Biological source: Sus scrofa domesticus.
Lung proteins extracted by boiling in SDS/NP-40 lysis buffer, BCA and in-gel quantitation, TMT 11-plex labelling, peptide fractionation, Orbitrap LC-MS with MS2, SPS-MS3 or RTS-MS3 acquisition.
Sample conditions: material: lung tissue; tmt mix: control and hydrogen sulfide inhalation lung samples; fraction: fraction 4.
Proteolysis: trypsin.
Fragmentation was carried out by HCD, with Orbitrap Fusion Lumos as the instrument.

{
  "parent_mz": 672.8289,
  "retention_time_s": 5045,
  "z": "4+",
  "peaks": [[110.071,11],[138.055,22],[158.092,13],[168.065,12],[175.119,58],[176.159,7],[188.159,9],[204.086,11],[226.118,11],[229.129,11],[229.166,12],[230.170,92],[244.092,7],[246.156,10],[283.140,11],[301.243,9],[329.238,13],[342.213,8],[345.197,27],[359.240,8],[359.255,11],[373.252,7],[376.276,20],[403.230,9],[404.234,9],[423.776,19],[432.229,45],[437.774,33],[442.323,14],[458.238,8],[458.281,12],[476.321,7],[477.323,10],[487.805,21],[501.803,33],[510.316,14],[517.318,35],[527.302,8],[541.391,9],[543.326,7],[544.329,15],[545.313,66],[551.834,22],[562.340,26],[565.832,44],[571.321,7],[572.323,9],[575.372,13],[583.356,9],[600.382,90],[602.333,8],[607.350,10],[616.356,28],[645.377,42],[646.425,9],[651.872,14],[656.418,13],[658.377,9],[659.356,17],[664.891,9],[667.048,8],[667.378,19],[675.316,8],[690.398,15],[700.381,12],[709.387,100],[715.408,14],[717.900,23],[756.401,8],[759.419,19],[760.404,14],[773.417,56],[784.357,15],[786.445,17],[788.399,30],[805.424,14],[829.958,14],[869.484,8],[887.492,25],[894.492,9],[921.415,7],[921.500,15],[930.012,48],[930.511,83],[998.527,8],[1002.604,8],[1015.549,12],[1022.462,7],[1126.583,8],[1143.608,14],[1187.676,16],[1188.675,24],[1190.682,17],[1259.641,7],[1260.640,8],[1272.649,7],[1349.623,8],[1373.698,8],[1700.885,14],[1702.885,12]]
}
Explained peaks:
110.071  immonium H
158.092  y1-NH3
175.119  y1
230.170  intact tag
345.197  b1
403.230  y3
458.281  b2
517.318  a3
527.302  b3-H2O
545.313  b3
602.333  b4
659.356  b5
675.316  y11++
760.404  a6
784.357  y6
788.399  b6
921.415  y7
1022.462  y8
1349.623  y11
Possible identities:
  (tmt)-DLSGGEPQGAPTPVMTHHEDLDR 0.99
PTMs: a TMT 6/10/11-plex tag on the N-terminus; Molecular formula: C110[13C]4H179N32[15N]O40S; Error: +2.0 ppm; Bonds covered: 12 of 22
Probably co-isolated: (tmt)-GK(tmt)TEQQTADQLLAR/3 at m/z 673.05, with y2 246.156, y3 359.240, y5 600.382, y6 715.408, y7 786.445, y8 887.492, b5 1002.604, y9 1015.549, y10 1143.608, y11 1272.649, y12 1373.698